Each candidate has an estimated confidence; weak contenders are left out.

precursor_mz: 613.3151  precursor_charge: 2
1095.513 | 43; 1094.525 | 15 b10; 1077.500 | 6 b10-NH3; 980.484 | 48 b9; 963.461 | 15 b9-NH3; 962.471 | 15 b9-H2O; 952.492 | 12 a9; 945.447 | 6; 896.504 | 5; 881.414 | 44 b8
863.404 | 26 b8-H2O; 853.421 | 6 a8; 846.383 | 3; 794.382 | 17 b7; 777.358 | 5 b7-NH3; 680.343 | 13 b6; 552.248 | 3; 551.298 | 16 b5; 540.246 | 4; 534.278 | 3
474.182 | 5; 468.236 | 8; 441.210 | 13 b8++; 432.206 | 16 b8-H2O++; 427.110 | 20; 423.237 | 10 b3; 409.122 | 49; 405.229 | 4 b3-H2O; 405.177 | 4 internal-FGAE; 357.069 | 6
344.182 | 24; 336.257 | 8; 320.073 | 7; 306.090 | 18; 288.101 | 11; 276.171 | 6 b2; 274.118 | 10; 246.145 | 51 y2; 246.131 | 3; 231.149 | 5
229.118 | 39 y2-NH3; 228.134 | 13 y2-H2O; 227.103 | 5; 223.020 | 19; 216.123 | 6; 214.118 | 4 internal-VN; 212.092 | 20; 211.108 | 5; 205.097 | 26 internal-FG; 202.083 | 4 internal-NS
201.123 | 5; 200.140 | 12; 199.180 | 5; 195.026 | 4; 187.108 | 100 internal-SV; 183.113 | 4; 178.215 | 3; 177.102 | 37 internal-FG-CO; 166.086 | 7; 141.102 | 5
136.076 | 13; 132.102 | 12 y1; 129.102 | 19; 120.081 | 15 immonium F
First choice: KFFGAENSVNL 99%
Modified residues: none
Calculated mass: 1224.6139 Da
Precursor mass error: +1.4 ppm
Explained intensity: 61%
From protein: Phytanoyl-CoA dioxygenase, peroxisomal (PHYH, O14832)
Position in protein: 310-320
Precursor neutral mass: 1224.616 Da
Order not fixed by the main ion series: K1-F2, G4-A5

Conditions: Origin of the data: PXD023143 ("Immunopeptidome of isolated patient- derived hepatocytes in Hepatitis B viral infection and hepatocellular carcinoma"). The sample originates from Homo sapiens. The sample: extract: HLA-I bound peptides (immunoprecipitation). No protease step here; the peptides were measured undigested. Fragmentation: HCD; instrument: Orbitrap Fusion Lumos.